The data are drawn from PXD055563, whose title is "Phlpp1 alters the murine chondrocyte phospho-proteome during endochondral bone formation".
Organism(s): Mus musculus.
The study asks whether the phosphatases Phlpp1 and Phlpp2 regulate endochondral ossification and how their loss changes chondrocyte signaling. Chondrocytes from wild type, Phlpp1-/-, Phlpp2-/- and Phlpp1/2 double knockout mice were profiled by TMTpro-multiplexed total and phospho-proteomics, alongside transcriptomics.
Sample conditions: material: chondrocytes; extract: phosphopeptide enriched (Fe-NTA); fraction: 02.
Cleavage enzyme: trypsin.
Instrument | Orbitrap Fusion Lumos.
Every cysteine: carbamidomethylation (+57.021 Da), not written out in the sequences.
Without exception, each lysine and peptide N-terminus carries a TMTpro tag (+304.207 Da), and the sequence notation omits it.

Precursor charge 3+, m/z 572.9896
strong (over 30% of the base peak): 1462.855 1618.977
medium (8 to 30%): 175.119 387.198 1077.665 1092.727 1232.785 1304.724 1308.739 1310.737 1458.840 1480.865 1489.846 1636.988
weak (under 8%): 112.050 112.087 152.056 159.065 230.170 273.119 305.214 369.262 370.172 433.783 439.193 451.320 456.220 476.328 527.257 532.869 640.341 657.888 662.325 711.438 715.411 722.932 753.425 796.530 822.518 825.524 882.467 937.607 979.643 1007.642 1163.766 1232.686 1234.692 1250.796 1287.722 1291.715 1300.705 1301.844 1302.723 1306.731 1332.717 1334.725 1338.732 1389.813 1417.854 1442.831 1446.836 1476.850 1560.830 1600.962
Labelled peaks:
m/z 112.087: immonium R-NH3
m/z 175.119: y1
m/z 273.119: y2-NH3
m/z 305.214: cleaved tag
m/z 369.262: b1++
m/z 370.172: y3-NH3
m/z 387.198: y3
m/z 433.783: b2++
m/z 456.220: y4-H3PO4
m/z 527.257: y5-H3PO4
m/z 640.341: y6-H3PO4
m/z 722.932: b8-H3PO4++
m/z 753.425: y7-H3PO4
m/z 882.467: y8-H3PO4
m/z 979.643: b3
m/z 1092.727: b4
m/z 1163.766: b5
m/z 1232.785: b6-H3PO4
Proposed peptide: KEILAS[Phospho]PDR [99%]
Modified residues: phosphorylation on S6
Formula: C60[13C]14H128N15[15N]4O24P
Precursor mass error: +0.1 ppm
Bonds covered: 7 of 8
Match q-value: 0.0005
Organism: Mus musculus